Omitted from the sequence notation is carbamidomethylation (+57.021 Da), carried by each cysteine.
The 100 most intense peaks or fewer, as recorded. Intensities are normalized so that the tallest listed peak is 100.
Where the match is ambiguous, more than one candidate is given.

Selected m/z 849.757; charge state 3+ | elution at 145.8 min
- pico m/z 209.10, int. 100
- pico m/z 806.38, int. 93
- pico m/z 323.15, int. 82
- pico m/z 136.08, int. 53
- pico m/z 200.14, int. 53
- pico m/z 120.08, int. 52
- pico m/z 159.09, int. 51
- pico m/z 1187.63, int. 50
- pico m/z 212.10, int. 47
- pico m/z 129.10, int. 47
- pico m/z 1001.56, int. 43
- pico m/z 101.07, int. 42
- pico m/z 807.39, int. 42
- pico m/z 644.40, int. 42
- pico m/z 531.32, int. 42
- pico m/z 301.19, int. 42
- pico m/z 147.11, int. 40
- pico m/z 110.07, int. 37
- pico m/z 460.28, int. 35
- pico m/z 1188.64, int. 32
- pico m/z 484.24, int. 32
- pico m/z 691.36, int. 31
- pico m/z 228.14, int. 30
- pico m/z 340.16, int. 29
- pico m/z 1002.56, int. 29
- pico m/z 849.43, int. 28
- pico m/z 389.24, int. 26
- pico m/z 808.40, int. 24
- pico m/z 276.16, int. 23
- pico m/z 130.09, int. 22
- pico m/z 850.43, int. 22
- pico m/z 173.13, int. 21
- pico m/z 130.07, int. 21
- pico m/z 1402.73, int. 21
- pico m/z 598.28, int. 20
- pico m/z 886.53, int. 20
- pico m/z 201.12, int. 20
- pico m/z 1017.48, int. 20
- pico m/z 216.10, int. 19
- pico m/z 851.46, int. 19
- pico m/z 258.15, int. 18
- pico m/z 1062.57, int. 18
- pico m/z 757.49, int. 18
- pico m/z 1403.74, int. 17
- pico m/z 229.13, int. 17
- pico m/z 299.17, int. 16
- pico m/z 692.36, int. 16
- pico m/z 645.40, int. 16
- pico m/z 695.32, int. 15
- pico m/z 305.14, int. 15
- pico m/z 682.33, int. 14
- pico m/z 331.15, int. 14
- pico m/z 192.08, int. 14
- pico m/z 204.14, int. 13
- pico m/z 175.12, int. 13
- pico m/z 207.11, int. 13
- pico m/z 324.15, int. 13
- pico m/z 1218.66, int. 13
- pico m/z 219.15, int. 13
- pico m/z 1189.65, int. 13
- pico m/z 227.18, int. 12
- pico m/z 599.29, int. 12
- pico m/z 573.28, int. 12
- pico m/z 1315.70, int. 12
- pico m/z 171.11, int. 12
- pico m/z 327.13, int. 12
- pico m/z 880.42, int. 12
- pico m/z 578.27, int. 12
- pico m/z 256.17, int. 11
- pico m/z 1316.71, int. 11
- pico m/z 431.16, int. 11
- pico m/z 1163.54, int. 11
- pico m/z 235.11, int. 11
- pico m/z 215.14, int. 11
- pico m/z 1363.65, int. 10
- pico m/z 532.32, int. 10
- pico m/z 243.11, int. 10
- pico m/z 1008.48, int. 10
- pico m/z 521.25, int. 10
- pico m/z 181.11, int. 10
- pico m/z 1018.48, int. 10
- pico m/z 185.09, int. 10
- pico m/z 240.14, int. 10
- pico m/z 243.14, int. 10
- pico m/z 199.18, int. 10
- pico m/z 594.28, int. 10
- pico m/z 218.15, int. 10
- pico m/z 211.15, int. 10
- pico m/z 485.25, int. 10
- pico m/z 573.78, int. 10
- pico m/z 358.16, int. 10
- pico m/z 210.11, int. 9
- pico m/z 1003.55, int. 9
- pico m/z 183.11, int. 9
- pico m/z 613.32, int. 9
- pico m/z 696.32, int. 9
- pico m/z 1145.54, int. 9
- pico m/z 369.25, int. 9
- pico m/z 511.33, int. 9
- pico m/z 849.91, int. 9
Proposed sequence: AHNPTGLDPNQSQWDEILAALEK
Reliability: 99%
Modified residues: none
Chemical formula: C111H171N31O38
Calculated mass: 2546.2401 Da
Cleavages seen: 19 of 22
Termini: one end was not made by the enzyme
Order taken from the database: A1-H2, P4-T5, P9-N10
Peak identities:
101.07,imm. Q
110.07,imm. H
129.10,y1-18
130.09,y1-17
147.11,y1
159.09,imm. W
171.11,internal GL
181.11,a2
199.18,internal IL-28
209.10,b2
210.11,b2+i
212.10,internal NP
215.14,internal EI-28
216.10,internal QS
227.18,internal IL
243.11,internal NQ
243.14,internal EI
256.17,internal LAA
258.15,y2-18
276.16,y2
305.14,b3-18
323.15,b3
324.15,b3+i
327.13,internal DPN
340.16,internal PNQ
358.16,internal DEI
369.25,internal ILAA
389.24,y3
431.16,internal WDE
460.28,y4
484.24,internal PTGLD
485.25,internal PTGLD+i
521.25,b5
531.32,y5
532.32,y5+i
573.28,b11^2
573.78,b11^2+i
578.27,b6
644.40,y6
645.40,y6+i
691.36,b7
692.36,b7+i
757.49,y7
806.38,b8
807.39,b8+i
808.40,b8+2i
886.53,y8
1001.56,y9
1002.56,y9+i
1017.48,b10
1018.48,b10+i
1145.54,b11
1187.63,y10
1188.64,y10+i
1189.65,y10+2i
1315.70,y11
1316.71,y11+i
1402.73,y12
1403.74,y12+i

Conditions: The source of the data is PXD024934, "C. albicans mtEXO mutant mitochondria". Source organism: Candida albicans. Conditions of this sample: material: isolated mitochondria; extract: FASP trypsin digest. Protease for the digest: trypsin. The fragmentation method was HCD, and the measurements were made on LTQ Orbitrap Elite.